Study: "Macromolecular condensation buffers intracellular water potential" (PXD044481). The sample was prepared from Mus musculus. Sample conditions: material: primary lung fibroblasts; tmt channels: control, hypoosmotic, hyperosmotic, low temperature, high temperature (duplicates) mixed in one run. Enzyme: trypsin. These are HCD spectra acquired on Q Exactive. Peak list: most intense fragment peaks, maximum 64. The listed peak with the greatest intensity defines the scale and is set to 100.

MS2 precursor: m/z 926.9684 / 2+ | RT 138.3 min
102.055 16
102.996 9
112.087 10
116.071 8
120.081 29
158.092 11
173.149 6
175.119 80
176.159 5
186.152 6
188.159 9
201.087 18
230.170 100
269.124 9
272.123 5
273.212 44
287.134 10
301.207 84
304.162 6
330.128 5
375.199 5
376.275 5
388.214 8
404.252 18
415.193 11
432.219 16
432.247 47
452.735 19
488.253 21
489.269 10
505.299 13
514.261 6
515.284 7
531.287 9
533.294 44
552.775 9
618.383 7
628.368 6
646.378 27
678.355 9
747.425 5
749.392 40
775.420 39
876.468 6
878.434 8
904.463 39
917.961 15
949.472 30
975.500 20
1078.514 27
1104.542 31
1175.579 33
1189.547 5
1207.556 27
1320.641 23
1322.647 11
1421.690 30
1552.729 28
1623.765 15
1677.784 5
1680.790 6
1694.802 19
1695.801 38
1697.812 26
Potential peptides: {"[TMT6plex]-AMTLEEAEAFVGAER": "almost certain, 99%"}
Mass error: -0.9 ppm; Observed mass: 1851.922 Da; Order not shown by the fragments: none
Matched peaks:
102.055 16 immonium E
102.996 9 unassigned
112.087 10 immonium R-17
116.071 8 unassigned
120.081 29 immonium F
158.092 11 y1-17
173.149 6 unassigned
175.119 80 y1
176.159 5 unassigned
186.152 6 unassigned
188.159 9 unassigned
201.087 18 int. EA
230.170 100 intact tag
269.124 9 unassigned
272.123 5 int. AEA
273.212 44 a1
287.134 10 y2-17
301.207 84 b1
304.162 6 y2
330.128 5 int. EEA
375.199 5 y3
376.275 5 unassigned
388.214 8 unassigned
404.252 18 a2
415.193 11 y4-17
432.219 16 y4
432.247 47 b2
452.735 19 unassigned
488.253 21 unassigned
489.269 10 unassigned
505.299 13 a3
514.261 6 y5-17
515.284 7 b3-18
531.287 9 y5
533.294 44 b3
552.775 9 unassigned
618.383 7 a4
628.368 6 b4-18
646.378 27 b4
678.355 9 y6
747.425 5 a5
749.392 40 y7
775.420 39 b5
876.468 6 a6
878.434 8 y8
904.463 39 b6
917.961 15 precursor-18(2+)
949.472 30 y9
975.500 20 b7
1078.514 27 y10
1104.542 31 b8
1175.579 33 b9
1189.547 5 y11-18
1207.556 27 y11
1320.641 23 y12
1322.647 11 b10
1421.690 30 y13
1552.729 28 y14
1623.765 15 unassigned
1677.784 5 unassigned
1680.790 6 unassigned
1694.802 19 unassigned
1695.801 38 unassigned
1697.812 26 unassigned